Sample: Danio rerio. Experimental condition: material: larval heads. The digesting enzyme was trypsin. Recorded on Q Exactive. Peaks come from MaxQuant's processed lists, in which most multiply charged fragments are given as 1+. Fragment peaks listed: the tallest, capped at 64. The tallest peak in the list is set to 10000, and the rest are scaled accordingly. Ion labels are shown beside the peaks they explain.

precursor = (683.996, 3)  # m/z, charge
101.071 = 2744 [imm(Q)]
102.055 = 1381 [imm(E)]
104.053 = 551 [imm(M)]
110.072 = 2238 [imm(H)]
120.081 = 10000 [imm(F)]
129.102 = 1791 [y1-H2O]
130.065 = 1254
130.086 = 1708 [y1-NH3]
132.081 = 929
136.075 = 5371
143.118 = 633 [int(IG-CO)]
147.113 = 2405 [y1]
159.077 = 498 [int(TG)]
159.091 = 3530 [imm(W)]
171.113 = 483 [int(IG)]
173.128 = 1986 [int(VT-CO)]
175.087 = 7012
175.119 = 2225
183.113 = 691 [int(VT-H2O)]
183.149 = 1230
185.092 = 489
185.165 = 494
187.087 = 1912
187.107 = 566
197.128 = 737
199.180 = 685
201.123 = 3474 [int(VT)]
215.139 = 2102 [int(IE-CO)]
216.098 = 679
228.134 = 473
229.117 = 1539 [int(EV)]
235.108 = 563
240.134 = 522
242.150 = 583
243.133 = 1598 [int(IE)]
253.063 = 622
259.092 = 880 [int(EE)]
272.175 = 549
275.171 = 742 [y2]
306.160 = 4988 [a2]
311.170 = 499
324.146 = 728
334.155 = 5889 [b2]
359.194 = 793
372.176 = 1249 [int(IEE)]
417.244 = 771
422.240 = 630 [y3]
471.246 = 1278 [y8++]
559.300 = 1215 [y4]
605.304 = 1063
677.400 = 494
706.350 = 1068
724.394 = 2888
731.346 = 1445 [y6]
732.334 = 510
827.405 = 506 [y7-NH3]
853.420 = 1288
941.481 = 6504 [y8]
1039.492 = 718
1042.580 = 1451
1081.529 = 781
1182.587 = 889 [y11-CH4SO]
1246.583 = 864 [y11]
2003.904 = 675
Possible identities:
1) FWIEEVTGM(ox)PIGDHFQK 0.99
Elemental formula: C95H136N22O27S
Theoretical neutral mass: 2048.9666 Da
Matched intensity: 62%
Backbone bonds with an ion: 8 of 16
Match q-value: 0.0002
Source protein: Calponin (cnn3a, Q7T303)
Location: 34-50
Species: Danio rerio
Observed mass: 2048.966 Da